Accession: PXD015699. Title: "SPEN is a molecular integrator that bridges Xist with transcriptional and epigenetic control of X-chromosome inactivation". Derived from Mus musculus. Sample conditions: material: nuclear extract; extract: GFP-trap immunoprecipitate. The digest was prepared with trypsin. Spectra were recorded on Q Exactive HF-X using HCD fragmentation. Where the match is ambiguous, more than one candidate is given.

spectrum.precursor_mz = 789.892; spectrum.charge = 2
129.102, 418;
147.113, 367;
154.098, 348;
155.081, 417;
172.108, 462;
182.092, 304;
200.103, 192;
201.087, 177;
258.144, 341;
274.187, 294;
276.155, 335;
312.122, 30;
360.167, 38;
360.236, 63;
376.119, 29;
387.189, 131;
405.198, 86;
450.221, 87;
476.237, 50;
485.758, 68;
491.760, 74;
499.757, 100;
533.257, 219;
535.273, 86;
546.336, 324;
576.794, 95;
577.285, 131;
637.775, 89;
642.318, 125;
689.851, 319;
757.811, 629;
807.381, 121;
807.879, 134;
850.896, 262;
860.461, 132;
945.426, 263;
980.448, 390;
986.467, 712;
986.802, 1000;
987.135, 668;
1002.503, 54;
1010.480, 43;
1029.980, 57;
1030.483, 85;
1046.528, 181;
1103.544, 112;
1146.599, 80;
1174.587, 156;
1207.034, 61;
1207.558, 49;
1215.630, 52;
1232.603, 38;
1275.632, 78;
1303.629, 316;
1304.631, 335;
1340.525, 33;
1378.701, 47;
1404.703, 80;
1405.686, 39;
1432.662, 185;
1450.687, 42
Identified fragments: 147.113 is y1; 276.155 is y2; 405.198 is y3; 476.237 is y4; 533.257 is y5; 360.167 is y7++; 1002.503 is y10; 1215.630 is y12; 1378.701 is y13; 689.851 is y13++; 201.087 is b2; 860.461 is b8; 1046.528 is b10; 1103.544 is b11; 1174.587 is b12; 1303.629 is b13; 1432.662 is b14; 129.102 is y1-H2O; 258.144 is y2-H2O; 387.189 is y3-H2O; 1275.632 is a13; 1304.631 is b13 13C
Call: AEYGRLGLGEGAEEK
Est. probability: 99%
Modified residues: none
Chemical formula: C67H107N19O25
Calculated monoisotopic mass: 1577.7686 Da
Intensity explained: 34%
Backbone bonds with an ion: 9 of 14
Species: Mus musculus
Neutral mass: 1577.769 Da